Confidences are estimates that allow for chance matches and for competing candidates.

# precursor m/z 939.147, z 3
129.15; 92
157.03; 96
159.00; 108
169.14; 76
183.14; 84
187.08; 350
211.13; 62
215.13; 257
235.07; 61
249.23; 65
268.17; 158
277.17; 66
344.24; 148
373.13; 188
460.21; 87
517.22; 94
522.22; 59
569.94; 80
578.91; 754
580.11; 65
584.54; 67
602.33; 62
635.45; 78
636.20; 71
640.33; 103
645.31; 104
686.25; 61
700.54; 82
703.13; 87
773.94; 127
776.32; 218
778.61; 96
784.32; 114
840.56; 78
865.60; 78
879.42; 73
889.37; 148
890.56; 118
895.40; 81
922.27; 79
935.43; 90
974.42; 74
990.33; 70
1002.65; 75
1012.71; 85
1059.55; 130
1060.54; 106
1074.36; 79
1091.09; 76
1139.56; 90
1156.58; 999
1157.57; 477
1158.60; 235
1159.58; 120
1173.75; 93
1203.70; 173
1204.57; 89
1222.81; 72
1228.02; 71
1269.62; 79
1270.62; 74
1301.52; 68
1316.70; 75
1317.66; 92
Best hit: TLEPVWKEEASFELPGLLMQGSPEK (high, 99%)
Modifications: none
Elemental formula: C128H199N29O40S
From protein: Rab11 family-interacting protein 2 (Rab11fip2, G3XA57)
Location: 55-79
Residues the ladder does not order: T1-L2, P4-E13, P23-K25
Fragment assignments:
1156.58	y(11)
578.91	y(11)++
1157.57	y(11) 13C
187.08	a(2)
215.13	b(2)
776.32	y(7)
373.13	y(3)
344.24	b(3)
889.37	y(8)
1059.55	y(10)
159.00	W immonium
1060.54	y(10) 13C
645.31	y(6)
517.22	y(5)
129.15	y(1)-H2O
1139.56	y(11)-NH3
460.21	y(4)
1269.62	y(12)
635.45	y(12)++
1002.65	y(9)
879.42	b(15)++
522.22	b(5)-H2O

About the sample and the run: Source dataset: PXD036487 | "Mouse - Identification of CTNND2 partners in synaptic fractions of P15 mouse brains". Species of origin: Mus musculus. Recorded for this sample: strain: Swiss; material: brain synaptic membrane fraction; time: postnatal day 15. Proteins were subjected to digestion with trypsin. Data were collected with HCD fragmentation on Orbitrap Fusion. Expect fragment mass errors of up to 0.5 m/z.